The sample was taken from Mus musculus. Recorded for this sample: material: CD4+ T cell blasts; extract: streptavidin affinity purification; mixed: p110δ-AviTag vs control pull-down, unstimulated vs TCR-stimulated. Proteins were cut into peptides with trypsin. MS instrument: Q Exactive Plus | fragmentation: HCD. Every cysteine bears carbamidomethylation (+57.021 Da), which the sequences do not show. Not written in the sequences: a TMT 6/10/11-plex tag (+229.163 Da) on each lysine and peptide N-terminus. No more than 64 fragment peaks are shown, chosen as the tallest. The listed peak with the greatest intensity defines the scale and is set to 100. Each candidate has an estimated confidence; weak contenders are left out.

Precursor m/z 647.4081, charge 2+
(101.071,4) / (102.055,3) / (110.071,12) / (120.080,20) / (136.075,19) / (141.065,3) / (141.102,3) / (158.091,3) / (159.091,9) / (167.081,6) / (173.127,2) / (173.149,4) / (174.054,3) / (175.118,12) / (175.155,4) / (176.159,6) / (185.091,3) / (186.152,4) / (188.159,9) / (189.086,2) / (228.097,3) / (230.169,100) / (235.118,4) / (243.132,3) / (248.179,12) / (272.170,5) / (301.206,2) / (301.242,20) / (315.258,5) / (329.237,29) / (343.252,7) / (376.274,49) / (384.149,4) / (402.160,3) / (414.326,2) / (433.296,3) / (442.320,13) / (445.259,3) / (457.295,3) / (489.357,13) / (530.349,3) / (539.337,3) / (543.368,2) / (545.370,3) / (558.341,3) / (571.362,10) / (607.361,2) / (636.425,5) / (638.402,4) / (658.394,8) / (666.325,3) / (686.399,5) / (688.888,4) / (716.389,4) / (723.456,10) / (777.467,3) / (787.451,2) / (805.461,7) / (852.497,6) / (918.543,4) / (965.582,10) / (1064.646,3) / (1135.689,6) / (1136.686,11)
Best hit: VIESFIK, probability 99%
Bond coverage: 6 of 6; Protein: Retinoblastoma-associated protein (Rb1, P13405); Position in protein: 525-531; Precursor neutral mass: 1292.802 Da; Residues whose order the peaks leave open: none
Matched peaks: 230.17 is tag ion, 376.27 is y1, 329.24 is b1, 301.24 is a1, 120.08 is immonium F, 442.32 is b2, 489.36 is y2, 965.58 is y6, 571.36 is b3, 723.46 is y4, 658.39 is b4, 805.46 is b5, 852.50 is y5, 636.43 is y3, 918.54 is b6, 638.40 is parent-H2O 2+, 777.47 is a5, 102.06 is immonium E, 243.13 is int. IE, 787.45 is b5-H2O, 414.33 is a2, 543.37 is a3